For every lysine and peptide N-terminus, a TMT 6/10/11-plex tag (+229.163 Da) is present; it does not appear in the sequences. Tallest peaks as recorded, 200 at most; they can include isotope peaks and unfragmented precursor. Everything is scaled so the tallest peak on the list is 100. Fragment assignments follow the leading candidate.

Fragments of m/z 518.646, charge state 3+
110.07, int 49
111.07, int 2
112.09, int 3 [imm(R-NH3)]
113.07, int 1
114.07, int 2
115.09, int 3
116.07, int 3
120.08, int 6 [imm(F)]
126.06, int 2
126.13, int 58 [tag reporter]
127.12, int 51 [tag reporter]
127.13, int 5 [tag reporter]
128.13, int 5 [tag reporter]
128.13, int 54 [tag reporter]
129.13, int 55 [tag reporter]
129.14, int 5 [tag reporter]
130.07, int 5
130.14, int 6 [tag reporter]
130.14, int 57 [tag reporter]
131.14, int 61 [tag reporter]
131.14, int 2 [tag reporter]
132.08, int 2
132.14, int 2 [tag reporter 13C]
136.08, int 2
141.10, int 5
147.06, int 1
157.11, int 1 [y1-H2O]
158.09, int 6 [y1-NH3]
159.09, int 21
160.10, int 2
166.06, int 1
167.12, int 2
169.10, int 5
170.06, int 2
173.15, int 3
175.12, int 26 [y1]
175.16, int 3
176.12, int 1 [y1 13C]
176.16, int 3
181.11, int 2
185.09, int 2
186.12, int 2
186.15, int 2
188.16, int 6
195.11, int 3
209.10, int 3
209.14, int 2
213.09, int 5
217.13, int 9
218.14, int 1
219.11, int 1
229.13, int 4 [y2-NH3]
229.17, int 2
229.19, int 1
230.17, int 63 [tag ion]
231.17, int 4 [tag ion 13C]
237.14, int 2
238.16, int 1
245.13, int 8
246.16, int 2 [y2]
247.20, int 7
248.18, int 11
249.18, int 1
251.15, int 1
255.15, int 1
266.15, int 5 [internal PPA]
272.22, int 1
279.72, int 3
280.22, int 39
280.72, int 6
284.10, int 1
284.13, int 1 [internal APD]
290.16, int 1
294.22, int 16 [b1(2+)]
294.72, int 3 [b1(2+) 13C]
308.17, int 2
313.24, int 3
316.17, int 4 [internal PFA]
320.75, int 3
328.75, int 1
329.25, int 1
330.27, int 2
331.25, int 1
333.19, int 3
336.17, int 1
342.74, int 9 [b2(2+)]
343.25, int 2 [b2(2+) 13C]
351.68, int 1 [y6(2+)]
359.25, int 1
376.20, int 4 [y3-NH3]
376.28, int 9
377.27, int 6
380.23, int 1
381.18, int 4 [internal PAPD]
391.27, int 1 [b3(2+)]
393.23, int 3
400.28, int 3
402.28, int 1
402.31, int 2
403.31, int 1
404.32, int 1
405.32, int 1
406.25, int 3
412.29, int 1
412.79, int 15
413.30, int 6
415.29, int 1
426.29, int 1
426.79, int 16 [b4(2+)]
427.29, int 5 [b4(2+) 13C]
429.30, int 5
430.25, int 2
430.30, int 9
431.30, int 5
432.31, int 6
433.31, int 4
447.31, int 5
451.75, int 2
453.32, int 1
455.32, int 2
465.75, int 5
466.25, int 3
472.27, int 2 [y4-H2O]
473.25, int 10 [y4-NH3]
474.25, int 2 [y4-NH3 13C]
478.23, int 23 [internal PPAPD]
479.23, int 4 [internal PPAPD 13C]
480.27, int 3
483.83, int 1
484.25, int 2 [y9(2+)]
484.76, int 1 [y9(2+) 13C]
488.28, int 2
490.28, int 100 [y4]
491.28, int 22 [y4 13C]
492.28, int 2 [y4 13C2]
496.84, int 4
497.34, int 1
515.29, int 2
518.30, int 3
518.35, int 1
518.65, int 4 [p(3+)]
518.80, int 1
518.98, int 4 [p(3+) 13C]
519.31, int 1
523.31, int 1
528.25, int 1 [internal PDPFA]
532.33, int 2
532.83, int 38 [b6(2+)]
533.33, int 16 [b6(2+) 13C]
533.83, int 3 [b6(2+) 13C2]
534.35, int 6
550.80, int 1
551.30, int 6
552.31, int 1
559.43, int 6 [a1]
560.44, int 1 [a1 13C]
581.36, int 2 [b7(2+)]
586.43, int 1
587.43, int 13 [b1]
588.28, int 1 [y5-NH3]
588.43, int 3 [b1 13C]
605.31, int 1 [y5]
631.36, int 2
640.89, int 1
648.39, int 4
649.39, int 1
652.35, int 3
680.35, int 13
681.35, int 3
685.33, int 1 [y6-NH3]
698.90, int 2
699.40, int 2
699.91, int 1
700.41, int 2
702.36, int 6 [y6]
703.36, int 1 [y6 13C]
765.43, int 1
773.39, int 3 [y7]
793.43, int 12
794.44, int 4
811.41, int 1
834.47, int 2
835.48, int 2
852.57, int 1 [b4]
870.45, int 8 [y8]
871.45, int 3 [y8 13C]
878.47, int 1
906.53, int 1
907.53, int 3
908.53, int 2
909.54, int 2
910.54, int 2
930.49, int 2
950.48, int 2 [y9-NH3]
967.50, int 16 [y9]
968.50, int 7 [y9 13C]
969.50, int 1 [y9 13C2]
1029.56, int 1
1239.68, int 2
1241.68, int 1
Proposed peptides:
1) KPPAPDPFAR (0.99)
Modifications: only the fixed ones
Calculated mass: 1552.9131 Da
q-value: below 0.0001
Observed mass: 1552.916 Da
Further peaks fit a co-eluting peptide: YSAELHVAHWNSAK [z=4] - 376.28: y1, 447.31: y2, 480.27: b2, 534.35: y3, 551.30: b3, 648.39: y4, 680.35: b4, 793.43: b5, 834.47: y5, 930.49: b6, 1029.56: b7

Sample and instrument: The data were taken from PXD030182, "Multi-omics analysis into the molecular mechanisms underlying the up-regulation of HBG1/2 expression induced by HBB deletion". Material from Homo sapiens was analysed. Sample details: strain: HUDEP2; material: cells; mixed conditions: wild type and HBB knockout. Protease: trypsin. The measurements used LTQ Orbitrap as the mass spectrometer and HCD for fragmentation.